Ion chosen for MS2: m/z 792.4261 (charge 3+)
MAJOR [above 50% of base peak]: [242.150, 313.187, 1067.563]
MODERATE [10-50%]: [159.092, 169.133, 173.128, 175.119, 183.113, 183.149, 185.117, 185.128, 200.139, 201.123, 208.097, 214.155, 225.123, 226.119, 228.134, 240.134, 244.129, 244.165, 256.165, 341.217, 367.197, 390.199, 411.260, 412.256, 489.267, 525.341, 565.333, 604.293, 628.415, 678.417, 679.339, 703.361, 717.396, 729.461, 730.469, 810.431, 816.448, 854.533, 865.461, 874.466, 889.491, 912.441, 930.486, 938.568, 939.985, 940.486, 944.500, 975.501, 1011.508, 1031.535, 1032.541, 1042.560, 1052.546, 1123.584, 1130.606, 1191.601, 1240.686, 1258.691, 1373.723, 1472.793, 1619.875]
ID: LQALAMQFVDKVTNLVDVNEK, 0.99
Precursor mass error: -0.1 ppm; Intensity explained: 64%; Bonds covered: 17 of 20; From protein: Eukaryotic translation initiation factor 3 subunit C (eIF3c, A1ZAX1); Residues: 818-838; Species: Drosophila melanogaster; Residues the ladder does not order: L1-Q2, N19-K21
Fragment annotation: 173.13 [int VT-CO], 183.11 [int VT-H2O], 185.13 [int AL], 200.14 [int NL-CO], 201.12 [int VT], 214.16 [a2], 225.12 [b2-NH3], 228.13 [int NL], 242.15 [b2], 244.13 [int DK], 256.17 [int ALA], 313.19 [b3], 390.20 [y3], 489.27 [y4], 604.29 [y5], 703.36 [y6], 810.43 [y14²⁺], 816.45 [y7], 865.46 [y15-H2O²⁺], 874.47 [y15²⁺], 930.49 [y8], 939.99 [y16²⁺], 940.49 [y16²⁺ iso1], 975.50 [y17²⁺], 1031.54 [y9], 1032.54 [y9 iso1], 1067.56 [y19²⁺], 1130.61 [y10], 1240.69 [y11-H2O], 1258.69 [y11], 1373.72 [y12], 1472.79 [y13], 1619.88 [y14]

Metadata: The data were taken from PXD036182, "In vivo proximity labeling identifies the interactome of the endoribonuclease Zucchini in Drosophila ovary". Sample organism: Drosophila melanogaster. Conditions of this sample: material: ovary; genotype: transgenic Zucchini-TurboID; treatment: bait: Zucchini-TurboID; extract: streptavidin-enriched biotinylated peptides. Peptides were produced with trypsin as the protease. The spectra come from Orbitrap Eclipse, and fragmentation was by HCD.